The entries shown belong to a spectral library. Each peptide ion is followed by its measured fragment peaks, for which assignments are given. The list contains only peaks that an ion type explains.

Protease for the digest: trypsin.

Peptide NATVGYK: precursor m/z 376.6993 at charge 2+
87.058 / 317 "a_1"
147.108 / 171 "y_1"
158.097 / 414 "a_2"
186.083 / 487 "b_2"
258.142 / 171 "internal TVG"
287.130 / 146 "b_3"
367.689 / 244 "precursor-H2O++"
368.195 / 414 "precursor-NH3++"
466.259 / 487 "y_4"
567.313 / 999 "y_5"
568.307 / 414 "y_5 13C"
638.348 / 512 "y_6"
P(correct): 99%